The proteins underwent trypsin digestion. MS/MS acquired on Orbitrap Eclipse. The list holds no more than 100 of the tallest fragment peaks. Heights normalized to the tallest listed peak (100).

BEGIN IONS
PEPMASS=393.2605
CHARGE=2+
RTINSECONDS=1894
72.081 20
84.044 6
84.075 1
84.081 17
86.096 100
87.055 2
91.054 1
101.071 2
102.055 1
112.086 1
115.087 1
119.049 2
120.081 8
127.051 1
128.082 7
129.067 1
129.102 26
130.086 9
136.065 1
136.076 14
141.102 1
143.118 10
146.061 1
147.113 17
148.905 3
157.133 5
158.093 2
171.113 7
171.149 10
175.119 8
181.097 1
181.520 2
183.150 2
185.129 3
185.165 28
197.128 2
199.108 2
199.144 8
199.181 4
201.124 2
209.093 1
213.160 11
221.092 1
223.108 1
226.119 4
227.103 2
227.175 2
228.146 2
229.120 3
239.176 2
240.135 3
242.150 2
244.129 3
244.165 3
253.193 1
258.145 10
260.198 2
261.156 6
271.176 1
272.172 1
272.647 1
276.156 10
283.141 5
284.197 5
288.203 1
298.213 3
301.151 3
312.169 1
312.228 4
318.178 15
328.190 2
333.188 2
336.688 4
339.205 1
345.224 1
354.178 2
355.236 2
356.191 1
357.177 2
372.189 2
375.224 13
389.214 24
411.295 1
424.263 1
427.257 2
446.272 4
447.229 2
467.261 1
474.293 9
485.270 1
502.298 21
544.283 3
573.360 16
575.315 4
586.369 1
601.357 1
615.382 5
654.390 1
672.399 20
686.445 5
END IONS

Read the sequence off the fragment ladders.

The 2+ precursor at m/z 393.2605 corresponds to a neutral mass of 784.506 Da.

y series, C-terminal end first, starting from the mass of water plus a proton (19.018):
y1 147.113: +128.095 = K
y2 276.156: +129.043 = E
y3 375.224: +99.068 = V
y4 474.293: +99.069 = V
y5 573.360: +99.067 = V
y6 686.445: +113.085 = L/I
Mass difference, last y ion to MH+: 99.07 = V

b ladder, starting at 1.007 for a proton, read from the N-terminus:
b2 213.160: +212.153 = a gap consistent with L/I + V
b3 312.228: +99.068 = V
b4 411.295: +99.067 = V
From the final b ion to the whole peptide (MH+ minus water): 356.21 = unidentified residues

The peptide comes out as VLVVVEK, calculated mass 784.506 Da. These steps cannot tell L from I.

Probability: 0.99
Labelled peaks: [(147.11, "y1 +K"), (276.16, "y2 +E"), (375.22, "y3 +V"), (474.29, "y4 +V"), (573.36, "y5 +V"), (686.45, "y6 +L"), (213.16, "b2 +VL"), (312.23, "b3 +V"), (411.30, "b4 +V"), (129.10, "y1-H2O"), (130.09, "y1-NH3"), (258.15, "y2-H2O"), (185.17, "a2"), (171.15, "int VV-CO"), (199.14, "int VV"), (201.12, "int VE-CO"), (229.12, "int VE"), (298.21, "int VVV"), (427.26, "int VVVE"), (72.08, "Imm-V"), (84.04, "Imm-E-H2O"), (84.08, "Imm-K-NH3"), (86.10, "Imm-L/I"), (102.06, "Imm-E")]